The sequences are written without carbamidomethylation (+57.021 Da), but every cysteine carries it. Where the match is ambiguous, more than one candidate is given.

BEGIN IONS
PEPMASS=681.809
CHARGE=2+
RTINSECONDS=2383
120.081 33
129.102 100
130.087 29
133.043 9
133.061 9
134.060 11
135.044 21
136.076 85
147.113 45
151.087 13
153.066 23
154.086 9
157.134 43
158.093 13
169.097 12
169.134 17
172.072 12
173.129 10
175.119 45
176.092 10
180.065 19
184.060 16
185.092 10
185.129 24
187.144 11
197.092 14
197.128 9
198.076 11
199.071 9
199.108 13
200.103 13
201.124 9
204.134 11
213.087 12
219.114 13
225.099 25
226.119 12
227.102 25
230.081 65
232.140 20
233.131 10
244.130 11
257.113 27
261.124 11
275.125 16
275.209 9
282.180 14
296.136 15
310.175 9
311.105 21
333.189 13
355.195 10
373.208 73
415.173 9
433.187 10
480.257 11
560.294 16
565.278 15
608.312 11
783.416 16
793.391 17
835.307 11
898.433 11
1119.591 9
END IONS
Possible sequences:
1. AILTECCEAAD[Dehydrated]K (30%)
2. none of these (70%)
Peak annotations: y(1)-H2O (129.102); y(1)-NH3 (130.087); imm(C(cam)) (133.043); y(1) (147.113); a(2) (157.134); b(2) (185.129); y(2)-H2O (226.119); y(2)-NH3 (227.102); y(2) (244.130); y(7) (835.307)

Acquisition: Digestion of the proteins employed trypsin. Fragment spectra were generated by HCD and measured on Q Exactive.